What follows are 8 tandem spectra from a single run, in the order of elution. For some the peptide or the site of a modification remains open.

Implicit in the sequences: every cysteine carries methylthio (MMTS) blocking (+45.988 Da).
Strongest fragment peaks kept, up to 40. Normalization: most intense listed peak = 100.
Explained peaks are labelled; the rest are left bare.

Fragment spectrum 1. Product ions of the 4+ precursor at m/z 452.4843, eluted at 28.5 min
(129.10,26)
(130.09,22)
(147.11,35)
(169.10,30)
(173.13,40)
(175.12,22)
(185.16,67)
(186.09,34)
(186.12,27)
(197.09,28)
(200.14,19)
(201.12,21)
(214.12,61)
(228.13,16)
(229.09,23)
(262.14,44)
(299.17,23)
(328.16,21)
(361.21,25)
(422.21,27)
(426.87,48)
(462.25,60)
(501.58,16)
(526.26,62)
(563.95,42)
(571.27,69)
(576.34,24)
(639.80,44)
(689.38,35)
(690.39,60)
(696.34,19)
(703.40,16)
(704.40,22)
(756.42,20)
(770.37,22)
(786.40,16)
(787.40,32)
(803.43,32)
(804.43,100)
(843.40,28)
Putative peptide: none found
Some peaks fit a peptide that may have been co-isolated: VNNITVDK [z=2] - 147.11 is y_1, 214.12 is b_2, 262.14 is y_2, 328.16 is b_3, 361.21 is y_3, 462.25 is y_4, 689.38 is y_6, 803.43 is y_7

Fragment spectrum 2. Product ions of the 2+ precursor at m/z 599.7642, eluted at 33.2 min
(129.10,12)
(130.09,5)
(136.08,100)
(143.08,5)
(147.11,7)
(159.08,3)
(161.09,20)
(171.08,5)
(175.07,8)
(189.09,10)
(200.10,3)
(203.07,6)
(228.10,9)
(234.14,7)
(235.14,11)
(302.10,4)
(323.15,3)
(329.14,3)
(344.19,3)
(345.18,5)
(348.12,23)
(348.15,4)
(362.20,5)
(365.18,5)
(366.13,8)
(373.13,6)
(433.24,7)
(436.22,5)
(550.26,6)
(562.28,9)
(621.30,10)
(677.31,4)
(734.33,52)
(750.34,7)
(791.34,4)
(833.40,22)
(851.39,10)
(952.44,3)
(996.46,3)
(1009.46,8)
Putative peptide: no confident match

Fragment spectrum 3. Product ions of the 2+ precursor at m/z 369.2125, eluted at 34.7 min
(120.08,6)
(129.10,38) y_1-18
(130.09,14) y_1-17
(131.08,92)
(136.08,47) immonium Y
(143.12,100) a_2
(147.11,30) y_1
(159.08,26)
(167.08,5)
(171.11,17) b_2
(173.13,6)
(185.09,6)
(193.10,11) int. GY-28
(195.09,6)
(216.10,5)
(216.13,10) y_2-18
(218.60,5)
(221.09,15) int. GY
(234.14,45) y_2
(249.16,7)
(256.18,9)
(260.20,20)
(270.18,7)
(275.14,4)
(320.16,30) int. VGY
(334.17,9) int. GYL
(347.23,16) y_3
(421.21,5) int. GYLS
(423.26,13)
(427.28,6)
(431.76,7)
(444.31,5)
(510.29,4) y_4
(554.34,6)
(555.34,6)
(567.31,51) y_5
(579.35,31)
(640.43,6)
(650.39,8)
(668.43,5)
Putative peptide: AVGYLSK
Certainty: good
Could also be: nothing close
Mass error: -2.0 ppm
Share of listed intensity explained: 60%
Backbone bonds with an ion: 5 of 6

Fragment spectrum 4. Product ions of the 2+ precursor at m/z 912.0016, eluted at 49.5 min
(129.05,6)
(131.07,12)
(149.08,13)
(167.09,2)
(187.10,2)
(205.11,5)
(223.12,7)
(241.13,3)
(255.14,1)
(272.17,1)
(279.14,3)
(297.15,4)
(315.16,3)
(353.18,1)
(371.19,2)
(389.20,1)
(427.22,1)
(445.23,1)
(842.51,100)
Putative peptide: not identified

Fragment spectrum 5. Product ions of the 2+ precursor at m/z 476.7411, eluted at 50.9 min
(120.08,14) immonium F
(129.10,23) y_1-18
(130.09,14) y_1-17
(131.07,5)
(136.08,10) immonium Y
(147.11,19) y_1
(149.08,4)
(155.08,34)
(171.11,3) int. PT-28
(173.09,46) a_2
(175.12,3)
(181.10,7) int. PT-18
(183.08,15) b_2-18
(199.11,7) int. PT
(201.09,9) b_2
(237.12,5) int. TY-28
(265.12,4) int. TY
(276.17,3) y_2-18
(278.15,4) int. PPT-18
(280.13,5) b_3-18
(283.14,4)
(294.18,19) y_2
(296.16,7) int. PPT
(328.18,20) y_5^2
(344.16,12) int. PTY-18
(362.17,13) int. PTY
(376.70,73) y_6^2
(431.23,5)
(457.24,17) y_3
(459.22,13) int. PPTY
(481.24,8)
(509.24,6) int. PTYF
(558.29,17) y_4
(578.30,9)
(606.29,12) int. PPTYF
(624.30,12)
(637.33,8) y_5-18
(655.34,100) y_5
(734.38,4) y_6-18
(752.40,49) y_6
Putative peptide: EAPPTYFK
Certainty: firm
Could also be: nothing close
Mass error: -2.7 ppm
Share of listed intensity explained: 87%
Backbone bonds with an ion: 6 of 7

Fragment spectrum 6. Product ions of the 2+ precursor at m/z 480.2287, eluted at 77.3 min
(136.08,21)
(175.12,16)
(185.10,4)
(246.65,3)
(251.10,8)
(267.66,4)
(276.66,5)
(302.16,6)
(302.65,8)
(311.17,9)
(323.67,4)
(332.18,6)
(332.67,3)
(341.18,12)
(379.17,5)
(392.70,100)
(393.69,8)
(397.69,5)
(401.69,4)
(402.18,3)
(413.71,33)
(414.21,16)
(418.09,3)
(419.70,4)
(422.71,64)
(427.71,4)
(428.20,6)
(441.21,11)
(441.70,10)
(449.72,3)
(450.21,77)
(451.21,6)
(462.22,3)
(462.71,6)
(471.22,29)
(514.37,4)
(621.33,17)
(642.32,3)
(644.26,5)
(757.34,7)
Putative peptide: no confident match

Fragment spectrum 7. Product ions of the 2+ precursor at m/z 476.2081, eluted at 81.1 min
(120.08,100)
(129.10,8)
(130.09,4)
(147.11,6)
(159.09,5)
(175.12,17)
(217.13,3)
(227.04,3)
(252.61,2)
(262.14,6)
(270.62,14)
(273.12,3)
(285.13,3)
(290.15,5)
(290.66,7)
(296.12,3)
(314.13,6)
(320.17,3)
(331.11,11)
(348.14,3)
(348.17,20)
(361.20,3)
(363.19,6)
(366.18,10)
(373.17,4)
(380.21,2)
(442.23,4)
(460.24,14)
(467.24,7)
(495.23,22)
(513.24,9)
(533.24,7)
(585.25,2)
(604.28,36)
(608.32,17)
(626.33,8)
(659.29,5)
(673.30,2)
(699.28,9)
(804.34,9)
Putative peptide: unidentified

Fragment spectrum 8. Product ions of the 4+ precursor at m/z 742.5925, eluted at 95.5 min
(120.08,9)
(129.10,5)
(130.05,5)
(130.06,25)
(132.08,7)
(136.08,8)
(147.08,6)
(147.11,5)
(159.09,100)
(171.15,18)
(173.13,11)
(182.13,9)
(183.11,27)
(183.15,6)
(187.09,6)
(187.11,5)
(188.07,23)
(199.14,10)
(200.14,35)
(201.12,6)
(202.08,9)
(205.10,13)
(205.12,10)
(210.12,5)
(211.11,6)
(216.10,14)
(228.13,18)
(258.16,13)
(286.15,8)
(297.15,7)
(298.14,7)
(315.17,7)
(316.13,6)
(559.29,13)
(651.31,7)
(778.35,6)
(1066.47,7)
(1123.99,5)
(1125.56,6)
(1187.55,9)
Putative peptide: no confident match

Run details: The analysed material came from Marchantia polymorpha. Proteins were subjected to digestion with trypsin. MS/MS on Orbitrap Exploris 480, fragmentation by HCD.